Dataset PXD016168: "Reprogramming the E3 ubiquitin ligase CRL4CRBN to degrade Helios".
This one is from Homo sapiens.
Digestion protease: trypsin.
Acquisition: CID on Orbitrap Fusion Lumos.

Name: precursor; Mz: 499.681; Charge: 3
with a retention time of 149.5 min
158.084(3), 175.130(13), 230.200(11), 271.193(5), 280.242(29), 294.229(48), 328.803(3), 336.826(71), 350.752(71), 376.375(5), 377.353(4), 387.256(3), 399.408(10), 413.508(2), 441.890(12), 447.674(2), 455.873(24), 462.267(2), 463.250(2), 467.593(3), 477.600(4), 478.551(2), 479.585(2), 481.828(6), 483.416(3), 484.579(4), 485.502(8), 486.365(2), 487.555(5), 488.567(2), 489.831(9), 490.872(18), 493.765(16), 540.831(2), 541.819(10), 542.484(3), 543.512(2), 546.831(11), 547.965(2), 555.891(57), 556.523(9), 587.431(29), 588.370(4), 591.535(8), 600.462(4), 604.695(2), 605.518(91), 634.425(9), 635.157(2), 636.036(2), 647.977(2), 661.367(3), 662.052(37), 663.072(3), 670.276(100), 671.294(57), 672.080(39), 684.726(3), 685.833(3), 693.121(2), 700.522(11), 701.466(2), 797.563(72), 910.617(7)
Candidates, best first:
#1 [TMT6plex]-K[TMT6plex]IPISLVLR	probable
PTMs: a TMT 6/10/11-plex tag on the N-terminus and a TMT 6/10/11-plex tag on K1
Molecular formula: C65[13C]8H131N15[15N]2O15
Backbone bonds with an ion: 5 of 8
Organism: Homo sapiens
Termini: one end was not made by the enzyme
Order not fixed by the main ion series: S5-L6, V7-R9
Fragment assignments:
158.084(3) = unassigned, 175.130(13) = unassigned, 230.200(11) = unassigned, 271.193(5) = unassigned, 280.242(29) = unassigned, 294.229(48) = b1^2+, 328.803(3) = unassigned, 336.826(71) = unassigned, 350.752(71) = b2^2+, 376.375(5) = unassigned, 377.353(4) = unassigned, 387.256(3) = y3, 399.408(10) = unassigned, 413.508(2) = unassigned, 441.890(12) = unassigned, 447.674(2) = unassigned, 455.873(24) = unassigned, 462.267(2) = unassigned, 463.250(2) = unassigned, 467.593(3) = unassigned, 477.600(4) = unassigned, 478.551(2) = unassigned, 479.585(2) = unassigned, 481.828(6) = unassigned, 483.416(3) = unassigned, 484.579(4) = unassigned, 485.502(8) = unassigned, 486.365(2) = unassigned, 487.555(5) = unassigned, 488.567(2) = unassigned, 489.831(9) = unassigned, 490.872(18) = unassigned, 493.765(16) = unassigned, 540.831(2) = unassigned, 541.819(10) = unassigned, 542.484(3) = unassigned, 543.512(2) = unassigned, 546.831(11) = unassigned, 547.965(2) = unassigned, 555.891(57) = b6^2+, 556.523(9) = unassigned, 587.431(29) = b1, 588.370(4) = unassigned, 591.535(8) = unassigned, 600.462(4) = unassigned, 604.695(2) = unassigned, 605.518(91) = unassigned, 634.425(9) = unassigned, 635.157(2) = unassigned, 636.036(2) = unassigned, 647.977(2) = unassigned, 661.367(3) = unassigned, 662.052(37) = unassigned, 663.072(3) = unassigned, 670.276(100) = unassigned, 671.294(57) = unassigned, 672.080(39) = unassigned, 684.726(3) = unassigned, 685.833(3) = unassigned, 693.121(2) = unassigned, 700.522(11) = b2, 701.466(2) = unassigned, 797.563(72) = b3, 910.617(7) = b4